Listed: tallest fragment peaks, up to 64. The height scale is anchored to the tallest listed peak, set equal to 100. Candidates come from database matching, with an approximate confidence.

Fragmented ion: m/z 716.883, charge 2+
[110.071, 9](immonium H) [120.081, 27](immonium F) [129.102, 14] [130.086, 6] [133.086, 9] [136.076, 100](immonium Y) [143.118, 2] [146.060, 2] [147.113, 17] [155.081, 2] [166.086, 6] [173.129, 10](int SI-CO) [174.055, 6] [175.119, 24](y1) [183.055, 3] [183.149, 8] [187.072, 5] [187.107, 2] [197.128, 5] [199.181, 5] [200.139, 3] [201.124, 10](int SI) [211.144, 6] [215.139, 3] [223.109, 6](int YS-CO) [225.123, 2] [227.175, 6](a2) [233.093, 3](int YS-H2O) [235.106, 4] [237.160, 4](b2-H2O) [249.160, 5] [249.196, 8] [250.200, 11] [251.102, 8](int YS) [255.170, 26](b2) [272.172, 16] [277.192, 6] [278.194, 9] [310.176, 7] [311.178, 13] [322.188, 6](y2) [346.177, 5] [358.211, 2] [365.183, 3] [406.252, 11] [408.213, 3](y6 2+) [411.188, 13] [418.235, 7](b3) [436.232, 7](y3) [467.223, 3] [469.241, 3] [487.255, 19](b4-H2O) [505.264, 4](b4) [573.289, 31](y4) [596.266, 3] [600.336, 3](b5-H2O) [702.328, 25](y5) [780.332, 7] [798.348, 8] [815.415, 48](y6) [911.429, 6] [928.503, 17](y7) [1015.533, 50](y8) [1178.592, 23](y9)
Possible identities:
- [+27.9949]-ILYSILEHNFR: 85%
Chemical formula: C67H101N17O18; Explained intensity: 66%; Bonds covered: 9 of 10; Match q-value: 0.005; Residues whose order the peaks leave open: I1-L2

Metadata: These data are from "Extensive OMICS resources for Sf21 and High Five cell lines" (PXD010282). Species in the dataset: Spodoptera frugiperda and Trichoplusia ni. Conditions of this sample: strain: Sf21; material: cells; extract: tryptic peptides, high pH reversed-phase prefractionated; method: MaxQuant Andromeda peak list, HCD FTMS. Digest: trypsin. These are deconvoluted peaks, so an ion of higher charge, the precursor included, can appear at its 1+ m/z.